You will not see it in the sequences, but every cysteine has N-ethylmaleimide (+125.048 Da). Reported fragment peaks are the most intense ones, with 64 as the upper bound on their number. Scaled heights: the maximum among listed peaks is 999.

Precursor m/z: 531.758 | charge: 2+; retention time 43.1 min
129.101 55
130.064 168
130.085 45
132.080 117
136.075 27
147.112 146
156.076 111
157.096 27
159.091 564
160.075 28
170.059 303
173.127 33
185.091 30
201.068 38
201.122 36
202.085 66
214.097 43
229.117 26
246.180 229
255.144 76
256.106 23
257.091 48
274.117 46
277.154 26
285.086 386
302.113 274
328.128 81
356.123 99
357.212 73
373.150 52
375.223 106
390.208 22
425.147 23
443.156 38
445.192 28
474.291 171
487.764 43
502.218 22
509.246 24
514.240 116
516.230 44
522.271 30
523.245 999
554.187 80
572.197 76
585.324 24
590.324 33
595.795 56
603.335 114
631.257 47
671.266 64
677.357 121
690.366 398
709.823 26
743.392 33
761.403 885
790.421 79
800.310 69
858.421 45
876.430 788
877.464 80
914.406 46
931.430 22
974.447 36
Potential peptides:
#1 WDASEVEVK (confidence 0.99)
PTMs: none
Chemical formula: C47H71N11O17
Theoretical neutral mass: 1061.5029 Da
Intensity explained: 64%
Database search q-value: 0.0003
Neutral mass: 1061.501 Da
Order not shown by the fragments: none
Fragment matches:
* 523.245 = precursor-NH3++
* 761.403 = y7
* 876.430 = y8
* 159.091 = W immonium
* 690.366 = y6
* 302.113 = b2
* 246.180 = y2
* 474.291 = y4
* 147.112 = y1
* 603.335 = y5
* 375.223 = y3
* 357.212 = y3-H2O
* 129.101 = y1-H2O
* 373.150 = b3
* 274.117 = a2
* 130.085 = y1-NH3
* 858.421 = y8-H2O
* 201.122 = int(EV-CO)
* 743.392 = y7-H2O
* 445.192 = int(SEVE)
* 229.117 = int(EV)
* 585.324 = y5-H2O

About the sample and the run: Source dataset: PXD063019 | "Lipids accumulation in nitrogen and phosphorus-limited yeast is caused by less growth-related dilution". The study covers Yarrowia lipolytica and Rhodotorula toruloides. Sample conditions: strain: IFO0880; material: cells; method: label-free data-dependent acquisition, Orbitrap Fusion Lumos. The proteins had been digested by trypsin. MS/MS fragmentation: HCD.